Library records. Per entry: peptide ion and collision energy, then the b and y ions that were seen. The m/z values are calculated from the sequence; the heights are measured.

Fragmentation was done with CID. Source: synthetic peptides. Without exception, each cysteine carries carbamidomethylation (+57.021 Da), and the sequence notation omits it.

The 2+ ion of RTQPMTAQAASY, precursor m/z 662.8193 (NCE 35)
    572.282; 1000 [b11^2]
    528.766; 449 [b10^2]
    1056.526; 342 [b10]
    269.113; 182 [y2]
    493.248; 178 [b9^2]
    914.451; 157 [b8]
    386.215; 146 [b3]
    985.488; 126 [b9]
    939.424; 121 [y9]
    786.393; 97 [b7]
    715.356; 83 [b6]
    539.246; 76 [y5]
    614.308; 64 [b5]
    610.283; 60 [y6]
    411.187; 50 [y4]
    340.150; 38 [y3]
    711.331; 36 [y7]
    1143.557; 26 [b11]
    457.729; 26 [b8^2]
    358.181; 19 [b6^2]
    483.267; 5 [b4]
    1067.483; 4 [y10]
    258.156; 3 [b2]
    842.371; 2 [y8]
    1168.530; 2 [y11]

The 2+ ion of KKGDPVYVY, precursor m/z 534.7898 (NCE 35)
    444.213; 1000 [y3]
    444.253; 1000 [b8^2]
    788.430; 700 [b7]
    887.499; 364 [b8]
    625.367; 334 [b6]
    281.150; 300 [y2]
    429.246; 264 [b4]
    640.334; 191 [y5]
    182.081; 178 [y1]
    394.719; 176 [b7^2]
    526.298; 121 [b5]
    940.477; 23 [y8]
    257.197; 19 [b2]
    313.187; 10 [b6^2]
    812.383; 9 [y7]
    314.219; 6 [b3]
    755.361; 4 [y6]
    543.281; 1 [y4]
    215.126; 1 [b4^2]

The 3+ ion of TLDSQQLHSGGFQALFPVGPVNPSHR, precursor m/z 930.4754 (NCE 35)
    1059.569; 1000 [y10]
    863.448; 328 [y8]
    530.288; 318 [y10^2]
    890.468; 306 [y17^2]
    735.852; 295 [b14^2]
    806.427; 255 [y7]
    1206.638; 218 [y11]
    792.394; 216 [b15^2]
    603.823; 188 [y11^2]
    865.928; 187 [b16^2]
    1730.850; 135 [b16]
    962.517; 103 [y9]
    1583.781; 98 [b15]
    992.500; 87 [b19^2]
    496.263; 66 [y4]
    1123.085; 63 [y21^2]
    432.228; 58 [y8^2]
    610.306; 57 [y5]
    403.717; 53 [y7^2]
    709.374; 50 [y6]
    963.989; 47 [b18^2]
    660.365; 45 [y12^2]
    786.399; 39 [b7]
    1002.514; 38 [y19^2]
    1319.722; 38 [y12]
    1230.630; 32 [y23^2]
    1059.056; 30 [y20^2]
    1470.697; 29 [b14]
    1010.490; 29 [b9]
    1271.601; 25 [b12]
    914.455; 25 [b17^2]
    833.447; 24 [y15^2]
    1090.560; 23 [b21^2]
    923.458; 23 [b8]
    1399.660; 19 [b13]
    673.315; 19 [b6]
    481.762; 19 [y9^2]
    1926.971; 19 [b18]
    1344.686; 18 [y25^2]
    1124.533; 18 [b11]
    1187.114; 17 [y22^2]
    1067.512; 15 [b10]
    545.257; 14 [b5]
    1518.818; 14 [y14]
    417.198; 14 [b4]
    562.770; 12 [b11^2]
    1390.759; 11 [y13]
    636.304; 11 [b12^2]
    355.191; 10 [y6^2]
    330.166; 10 [b3]
    312.178; 10 [y2]
    1983.992; 8 [b19]
    462.233; 6 [b8^2]
    534.259; 5 [b10^2]
    399.210; 2 [y3]
    1779.929; 2 [y17]
    1722.907; 2 [y16]
    1866.961; 1 [y18]